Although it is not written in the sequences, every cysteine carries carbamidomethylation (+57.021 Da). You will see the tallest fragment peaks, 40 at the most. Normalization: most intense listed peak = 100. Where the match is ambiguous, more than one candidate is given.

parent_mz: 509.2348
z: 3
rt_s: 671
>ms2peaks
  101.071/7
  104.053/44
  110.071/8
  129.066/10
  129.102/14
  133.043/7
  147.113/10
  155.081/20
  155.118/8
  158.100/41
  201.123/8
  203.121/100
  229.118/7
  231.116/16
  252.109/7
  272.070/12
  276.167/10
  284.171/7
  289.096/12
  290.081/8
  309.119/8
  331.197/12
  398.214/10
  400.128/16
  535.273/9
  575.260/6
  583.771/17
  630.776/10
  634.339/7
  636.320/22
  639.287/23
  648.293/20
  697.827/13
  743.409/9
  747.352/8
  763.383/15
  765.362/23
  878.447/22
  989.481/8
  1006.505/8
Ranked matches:
- MVECQLETHNHK - 99%
Mass error: +0.8 ppm
Intensity explained: 73%
From protein: Serine/threonine-protein kinase WNK2 (WNK2, Q9Y3S1)
Organism: Homo sapiens
Precursor neutral mass: 1524.683 Da
Residues whose order the peaks leave open: none
Matched peaks: 203.121 (a2), 104.053 (Imm-M), 765.362 (y6), 639.287 (y10-H2O++), 878.447 (y7), 636.320 (y5), 648.293 (y10++), 583.771 (y9++), 231.116 (b2), 129.102 (y1-H2O), 697.827 (y11++), 289.096 (int CQ), 272.070 (int EC-H2O), 398.214 (y3), 147.113 (y1), 535.273 (y4), 110.071 (Imm-H), 1006.505 (y8), 989.481 (y8-NH3), 290.081 (int EC), 201.123 (int VE-CO), 747.352 (y6-H2O), 284.171 (y2), 101.071 (Imm-Q), 133.043 (Imm-C(cam)), 229.118 (int VE), 252.109 (int HN), 575.260 (y9-NH3++)

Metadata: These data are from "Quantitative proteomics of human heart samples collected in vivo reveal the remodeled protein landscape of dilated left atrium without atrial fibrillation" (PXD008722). Taxonomy: Homo sapiens. Sample conditions: material: right atrium biopsy; clinical group: mitral valve regurgitation; fraction: 7. Proteolysis was carried out with trypsin. Acquired on Q Exactive with HCD.